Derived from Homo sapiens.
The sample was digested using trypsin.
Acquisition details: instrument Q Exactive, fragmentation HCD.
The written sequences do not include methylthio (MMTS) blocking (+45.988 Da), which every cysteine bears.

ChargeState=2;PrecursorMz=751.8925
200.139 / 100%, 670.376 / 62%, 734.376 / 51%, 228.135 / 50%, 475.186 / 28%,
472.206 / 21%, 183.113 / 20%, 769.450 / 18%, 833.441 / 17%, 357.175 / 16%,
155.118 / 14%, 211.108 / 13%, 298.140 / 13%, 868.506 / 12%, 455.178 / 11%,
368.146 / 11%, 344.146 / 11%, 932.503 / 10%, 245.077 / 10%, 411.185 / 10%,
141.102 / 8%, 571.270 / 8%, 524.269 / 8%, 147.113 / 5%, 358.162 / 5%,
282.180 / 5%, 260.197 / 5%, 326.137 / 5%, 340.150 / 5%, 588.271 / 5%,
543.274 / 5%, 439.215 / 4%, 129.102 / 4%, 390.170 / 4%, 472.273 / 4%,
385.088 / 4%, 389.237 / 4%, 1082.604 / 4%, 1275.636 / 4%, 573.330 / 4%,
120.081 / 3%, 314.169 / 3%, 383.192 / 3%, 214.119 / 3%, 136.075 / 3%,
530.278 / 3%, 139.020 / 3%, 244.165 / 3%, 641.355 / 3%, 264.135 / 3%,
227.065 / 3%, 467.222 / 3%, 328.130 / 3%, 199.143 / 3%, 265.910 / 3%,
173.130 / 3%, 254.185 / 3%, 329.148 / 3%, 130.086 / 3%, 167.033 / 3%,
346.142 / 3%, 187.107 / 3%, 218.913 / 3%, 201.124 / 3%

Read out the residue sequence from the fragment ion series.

A neutral mass of 1501.770 Da follows from the precursor at m/z 751.8925 with charge 2+.

y series, read from the C-terminus, starting from water plus a proton (19.018):
y1 147.113: +128.095 = K
y2 260.197: +113.084 = L/I
y3 389.237: +129.040 = E
y 734.376: +345.139 = an unread stretch
y 833.441: +99.065 = V
y 932.503: +99.062 = V
y 1275.636: +343.133 = an unread stretch
The gap from the last y ion to the whole peptide (MH+) is 227.14, which corresponds to a gap, perhaps A + R, or L/I + N, or Q + V

For the b series, read from the N-terminus and start from a proton (1.007):
b2 228.135: +227.128 = a gap, perhaps A + R, or L/I + N, or Q + V
b3 357.175: +129.040 = E
b4 472.206: +115.031 = D
b5 571.270: +99.064 = V

Together the steps give [227.128 Da]EDVVV[345.139 Da]ELK, with each open stretch written as its mass. L stands for leucine or isoleucine, which have the same mass.

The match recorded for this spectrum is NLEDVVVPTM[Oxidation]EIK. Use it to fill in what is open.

227.128 = NL (calculated 227.127)
345.139 = PTM[Oxidation] (calculated 345.136)
Calculated mass 1501.770 Da; observed 1501.770 Da.

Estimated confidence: firm, 99%
Peak annotations: 200.14 = a2; 670.38 = y6-CH4SO; 734.38 = y6; 228.14 = b2; 475.19 = internal PTM[Oxidation]E; 472.21 = b4; 833.44 = y7; 357.18 = b3; 211.11 = b2-NH3; 868.51 = y8-CH4SO; 455.18 = b4-NH3; 344.15 = internal EDV; 932.50 = y8; 245.08 = internal ED; 571.27 = b5; 147.11 = y1; 358.16 = internal LED; 260.20 = y2; 340.15 = b3-NH3; 588.27 = internal PTM[Oxidation]EI; 543.27 = a5; 129.10 = y1-H2O; 390.17 = internal M[Oxidation]EI; 472.27 = y4-CH4SO; 389.24 = y3; 1082.60 = y10-CH4SO; 1275.64 = y11; 314.17 = internal DVV; 227.07 = internal ED-H2O; 328.13 = internal PTM[Oxidation]-H2O; 199.14 = internal VV; 130.09 = y1-NH3; 346.14 = internal PTM[Oxidation]